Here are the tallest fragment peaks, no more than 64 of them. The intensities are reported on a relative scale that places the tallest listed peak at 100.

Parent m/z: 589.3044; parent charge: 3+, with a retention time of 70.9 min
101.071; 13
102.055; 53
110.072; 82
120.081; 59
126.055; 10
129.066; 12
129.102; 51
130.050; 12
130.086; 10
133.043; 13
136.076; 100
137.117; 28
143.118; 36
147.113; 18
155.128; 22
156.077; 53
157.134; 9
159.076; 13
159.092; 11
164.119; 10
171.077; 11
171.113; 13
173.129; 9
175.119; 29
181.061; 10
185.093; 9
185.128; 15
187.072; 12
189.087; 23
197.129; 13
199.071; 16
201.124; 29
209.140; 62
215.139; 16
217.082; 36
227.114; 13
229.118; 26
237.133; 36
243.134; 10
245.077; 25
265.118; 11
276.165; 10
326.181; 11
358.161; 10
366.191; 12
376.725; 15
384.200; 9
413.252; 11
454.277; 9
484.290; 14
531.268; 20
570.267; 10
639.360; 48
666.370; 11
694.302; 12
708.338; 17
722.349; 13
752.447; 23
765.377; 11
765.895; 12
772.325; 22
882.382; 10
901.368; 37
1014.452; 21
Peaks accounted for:
156.08: y1
227.11: y2
326.18: y3
454.28: y4
639.36: y6
752.45: y7
376.73: y7²⁺
765.38: y14²⁺
237.13: b2
384.20: b3
570.27: b5
772.33: b7
901.37: b8
1014.45: b9
366.19: b3-H2O
209.14: a2
358.16: DEL internal
413.25: GQKV internal
101.07: immonium Q
102.06: immonium E
110.07: immonium H
120.08: immonium F
First choice: HVFGESDELIGQKVAH (0.99)
PTMs: none
Elemental formula: C78H120N22O25
Precursor error: +6.7 ppm
Explained intensity: 44%
Bonds covered: 11 of 15
Observed mass: 1764.891 Da
Order taken from the database: H1-V2, G4-E5, S6-D7, G11-Q12

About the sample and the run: The sample material stems from Homo sapiens. The fragments were produced by HCD.